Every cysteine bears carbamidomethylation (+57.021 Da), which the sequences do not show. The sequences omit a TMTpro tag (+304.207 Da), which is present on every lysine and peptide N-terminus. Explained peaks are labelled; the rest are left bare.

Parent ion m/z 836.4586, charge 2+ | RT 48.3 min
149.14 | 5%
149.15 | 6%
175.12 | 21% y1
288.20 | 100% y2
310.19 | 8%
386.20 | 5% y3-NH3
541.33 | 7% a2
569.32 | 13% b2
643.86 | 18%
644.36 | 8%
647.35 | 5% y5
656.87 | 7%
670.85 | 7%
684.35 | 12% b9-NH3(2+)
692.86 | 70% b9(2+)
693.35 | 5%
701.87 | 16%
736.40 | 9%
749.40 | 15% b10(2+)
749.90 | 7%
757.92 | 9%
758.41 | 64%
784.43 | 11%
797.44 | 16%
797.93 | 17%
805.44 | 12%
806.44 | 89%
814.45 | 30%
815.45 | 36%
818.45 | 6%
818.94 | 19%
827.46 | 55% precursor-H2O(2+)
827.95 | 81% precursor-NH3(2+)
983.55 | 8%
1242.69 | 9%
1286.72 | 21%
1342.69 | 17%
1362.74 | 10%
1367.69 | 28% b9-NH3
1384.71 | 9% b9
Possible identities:
1. LEAQTRPFDIR + a sodium ion in place of a proton (+21.982 Da) (site open) | toss-up

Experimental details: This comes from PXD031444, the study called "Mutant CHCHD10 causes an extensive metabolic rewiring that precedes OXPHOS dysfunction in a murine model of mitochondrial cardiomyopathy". This sample is of Mus musculus origin. The sample: material: heart. Proteins were proteolysed with trypsin. For these measurements the instrument was Orbitrap Fusion Lumos and fragmentation was done by HCD.